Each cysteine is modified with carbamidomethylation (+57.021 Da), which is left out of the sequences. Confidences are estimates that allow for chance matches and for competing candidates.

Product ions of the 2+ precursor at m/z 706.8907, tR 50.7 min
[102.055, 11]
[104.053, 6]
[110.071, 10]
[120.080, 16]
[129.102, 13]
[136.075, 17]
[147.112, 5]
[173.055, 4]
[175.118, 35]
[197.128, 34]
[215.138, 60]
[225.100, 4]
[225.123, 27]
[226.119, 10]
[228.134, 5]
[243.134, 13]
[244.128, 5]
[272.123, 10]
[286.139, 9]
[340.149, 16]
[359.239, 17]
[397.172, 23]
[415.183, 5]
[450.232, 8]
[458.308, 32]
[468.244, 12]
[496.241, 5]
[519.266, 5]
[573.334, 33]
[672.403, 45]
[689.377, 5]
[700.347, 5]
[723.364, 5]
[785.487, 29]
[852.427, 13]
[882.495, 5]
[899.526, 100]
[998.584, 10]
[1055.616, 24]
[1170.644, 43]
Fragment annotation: 899.526 = y8, 215.138 = a2, 672.403 = y6, 1170.644 = y11, 175.118 = y1, 573.334 = y5, 458.308 = y4, 785.487 = y7, 225.123 = b2-H2O, 1055.616 = y10, 397.172 = b4-H2O, 359.239 = y3, 340.149 = b3-H2O, 243.134 = b2, 102.055 = a1, 272.123 = internal DGV, 286.139 = internal IDG, 882.495 = y8-NH3, 415.183 = b4, 496.241 = b5-H2O, 723.364 = b7-H2O, 228.134 = internal NL, 173.055 = internal DG
First choice: EIDGVNLVDVALR [confident, 99%]
Monoisotopic mass: 1411.7671 Da
Explained intensity: 76%
Cleavages seen: 10 of 12
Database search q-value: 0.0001
Species: Toxoplasma gondii
Neutral mass: 1411.767 Da
Order taken from the database: E1-I2, A11-L12

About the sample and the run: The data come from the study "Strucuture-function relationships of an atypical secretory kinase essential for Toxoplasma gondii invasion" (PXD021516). Material from Toxoplasma gondii GT1 was analysed. The digesting enzyme was trypsin. The mass spectrometer used for acquisition was Q Exactive Plus.